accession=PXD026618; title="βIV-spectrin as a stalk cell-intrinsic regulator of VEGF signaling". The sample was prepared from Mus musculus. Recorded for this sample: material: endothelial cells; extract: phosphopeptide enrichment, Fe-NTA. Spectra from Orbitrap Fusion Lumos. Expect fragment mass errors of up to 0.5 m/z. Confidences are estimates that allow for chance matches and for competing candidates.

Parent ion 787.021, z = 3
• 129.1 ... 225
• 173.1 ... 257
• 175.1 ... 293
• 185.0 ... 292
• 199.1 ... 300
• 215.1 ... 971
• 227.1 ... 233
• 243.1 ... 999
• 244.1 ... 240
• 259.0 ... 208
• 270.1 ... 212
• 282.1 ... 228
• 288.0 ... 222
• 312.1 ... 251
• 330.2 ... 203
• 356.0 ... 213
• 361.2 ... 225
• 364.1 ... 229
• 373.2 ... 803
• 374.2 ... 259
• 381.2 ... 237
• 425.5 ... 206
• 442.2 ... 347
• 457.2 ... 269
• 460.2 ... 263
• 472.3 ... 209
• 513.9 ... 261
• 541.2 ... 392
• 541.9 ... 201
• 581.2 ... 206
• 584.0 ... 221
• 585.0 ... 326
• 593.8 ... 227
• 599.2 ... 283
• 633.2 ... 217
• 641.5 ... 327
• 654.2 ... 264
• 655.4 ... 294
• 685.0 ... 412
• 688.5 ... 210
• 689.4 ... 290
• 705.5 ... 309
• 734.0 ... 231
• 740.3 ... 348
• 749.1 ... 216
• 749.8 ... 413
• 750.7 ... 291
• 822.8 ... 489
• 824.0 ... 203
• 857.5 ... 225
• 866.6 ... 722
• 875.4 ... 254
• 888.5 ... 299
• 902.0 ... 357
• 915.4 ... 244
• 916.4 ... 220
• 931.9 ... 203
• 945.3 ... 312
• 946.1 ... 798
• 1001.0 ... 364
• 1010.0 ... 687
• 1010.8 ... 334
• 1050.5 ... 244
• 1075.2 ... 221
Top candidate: LEESASFESLSPSSRPDS(+79.97)PTR
Assignment confidence: leaning, 70%
Next best: LEESASFESLSPSS(+79.97)RPDSPTR (doubtful, 20%); LEESASFESLSPS(+79.97)SRPDSPTR (doubtful, 5%)
The site of the modification is ambiguous.
Precursor neutral mass: 2358.041 Da
Peak labels (first sequence):
• 129.1 ... 225 (?)
• 173.1 ... 257 (?)
• 175.1 ... 293 (y1)
• 185.0 ... 292 (?)
• 199.1 ... 300 (?)
• 215.1 ... 971 (a2)
• 227.1 ... 233 (?)
• 243.1 ... 999 (b2)
• 244.1 ... 240 (?)
• 259.0 ... 208 (y2-NH3)
• 270.1 ... 212 (?)
• 282.1 ... 228 (?)
• 288.0 ... 222 (?)
• 312.1 ... 251 (?)
• 330.2 ... 203 (?)
• 356.0 ... 213 (?)
• 361.2 ... 225 (?)
• 364.1 ... 229 (?)
• 373.2 ... 803 (y3)
• 374.2 ... 259 (y3+i)
• 381.2 ... 237 (?)
• 425.5 ... 206 (?)
• 442.2 ... 347 (y4-H3PO4)
• 457.2 ... 269 (?)
• 460.2 ... 263 (?)
• 472.3 ... 209 (?)
• 513.9 ... 261 (?)
• 541.2 ... 392 (y10-H3PO4^2)
• 541.9 ... 201 (?)
• 581.2 ... 206 (?)
• 584.0 ... 221 (?)
• 585.0 ... 326 (y11-H3PO4^2)
• 593.8 ... 227 (?)
• 599.2 ... 283 (b6-H2O)
• 633.2 ... 217 (?)
• 641.5 ... 327 (y12-H3PO4^2)
• 654.2 ... 264 (y6-H3PO4)
• 655.4 ... 294 (y5)
• 685.0 ... 412 (y13-H3PO4^2)
• 688.5 ... 210 (?)
• 689.4 ... 290 (?)
• 705.5 ... 309 (?)
• 734.0 ... 231 (y13^2)
• 740.3 ... 348 (?)
• 749.1 ... 216 (?)
• 749.8 ... 413 (?)
• 750.7 ... 291 (?)
• 822.8 ... 489 (y15-H3PO4^2)
• 824.0 ... 203 (?)
• 857.5 ... 225 (?)
• 866.6 ... 722 (y16-H3PO4^2)
• 875.4 ... 254 (b8-H2O)
• 888.5 ... 299 (?)
• 902.0 ... 357 (?)
• 915.4 ... 244 (y16^2)
• 916.4 ... 220 (?)
• 931.9 ... 203 (?)
• 945.3 ... 312 (b18-H3PO4^2 or y18-H3PO4^2)
• 946.1 ... 798 (?)
• 1001.0 ... 364 (?)
• 1010.0 ... 687 (y19-H3PO4^2)
• 1010.8 ... 334 (?)
• 1050.5 ... 244 (?)
• 1075.2 ... 221 (?)